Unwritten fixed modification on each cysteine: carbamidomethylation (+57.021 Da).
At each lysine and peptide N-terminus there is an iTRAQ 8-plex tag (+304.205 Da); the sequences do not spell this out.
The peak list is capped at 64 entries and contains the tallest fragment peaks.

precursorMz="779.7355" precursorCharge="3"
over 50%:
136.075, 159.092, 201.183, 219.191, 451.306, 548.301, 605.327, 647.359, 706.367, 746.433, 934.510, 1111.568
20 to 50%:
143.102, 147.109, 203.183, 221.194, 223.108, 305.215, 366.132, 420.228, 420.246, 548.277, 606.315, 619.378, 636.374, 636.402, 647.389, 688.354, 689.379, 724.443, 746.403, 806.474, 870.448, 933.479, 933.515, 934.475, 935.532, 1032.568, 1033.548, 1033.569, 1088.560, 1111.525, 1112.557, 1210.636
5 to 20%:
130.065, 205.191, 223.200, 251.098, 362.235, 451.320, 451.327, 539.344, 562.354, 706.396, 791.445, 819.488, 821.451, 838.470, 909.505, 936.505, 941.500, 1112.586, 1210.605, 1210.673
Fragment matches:
* 136.075 = Y immonium
* 159.092 = W immonium
* 305.215 = cleaved tag
* 362.235 = b1
* 366.132 = internal-YSD
* 451.320 = y1
* 548.301 = b3
* 562.354 = y2-NH3
* 605.327 = y8-NH3^2+
* 619.378 = y3-NH3
* 636.402 = y3
* 647.359 = b4
* 746.433 = b5
* 806.474 = y5-CH4SO
* 909.505 = b6
* 941.500 = y6
* 1111.568 = b8
* 1210.636 = b9
Plausible peptides: {"GADVVYSDVWASM(ox)GQK": "99%"}
PTMs: oxidation on M13
Formula: C89[13C]14H161N25[15N]2O32S
Protein match: ornithine carbamoyltransferase (Ahy_B06g086135, A0A444YWV9)
Protein positions: 349-364
Residues the ladder does not order: A2-D3, S7-D8, A11-M13, G14-Q15

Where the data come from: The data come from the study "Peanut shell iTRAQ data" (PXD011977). Source organism: Arachis hypogaea. iTRAQ-labelled peptides pooled, fractionated by high-pH (pH 9.8) reversed-phase HPLC on a Prominence system, fractions analysed on a TripleTOF 5600. Conditions of this sample: run type: fraction series; material: shell; extract: high-pH reversed-phase peptide fraction; itraq channels: mixed treatment conditions. Proteolytic enzyme: trypsin. The mass spectrometer used for acquisition was TripleTOF 5600.